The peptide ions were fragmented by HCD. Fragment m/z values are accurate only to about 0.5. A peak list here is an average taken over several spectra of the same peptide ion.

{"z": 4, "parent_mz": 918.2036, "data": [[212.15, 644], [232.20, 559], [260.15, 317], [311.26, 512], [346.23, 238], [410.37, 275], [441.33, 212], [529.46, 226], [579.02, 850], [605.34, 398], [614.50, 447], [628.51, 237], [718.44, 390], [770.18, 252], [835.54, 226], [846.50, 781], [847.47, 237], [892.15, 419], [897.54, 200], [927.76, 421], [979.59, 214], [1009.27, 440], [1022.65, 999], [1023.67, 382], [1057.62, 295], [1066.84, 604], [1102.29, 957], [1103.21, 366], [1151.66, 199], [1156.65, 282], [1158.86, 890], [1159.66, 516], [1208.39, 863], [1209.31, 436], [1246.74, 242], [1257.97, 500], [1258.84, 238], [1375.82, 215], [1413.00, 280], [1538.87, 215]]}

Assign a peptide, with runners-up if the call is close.
C(+57.02)VSEEIQPNVVVLADYAIMYESHPSSHPTVAVK, probability 0.99

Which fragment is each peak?
232.20 (a2), 260.15 (b2), 529.46 (b9(2+)), 579.02 (b10(2+)), 605.34 (b5), 614.50 (y6), 628.51 (b11(2+)), 718.44 (b6), 770.18 (y14(2+) or b14(2+)), 835.54 (y15(2+)), 846.50 (b7), 847.47 (b7 isotope), 892.15 (y16(2+)), 927.76 (y17(2+)), 1009.27 (y18(2+)), 1022.65 (y10), 1023.67 (y10 isotope), 1066.84 (y19(2+) or b19(2+)), 1102.29 (y20(2+)), 1156.65 (b10), 1158.86 (y21(2+)), 1208.39 (y22(2+)), 1246.74 (y12), 1257.97 (y23(2+)), 1375.82 (y13), 1413.00 (y26(2+)), 1538.87 (y14 or b14)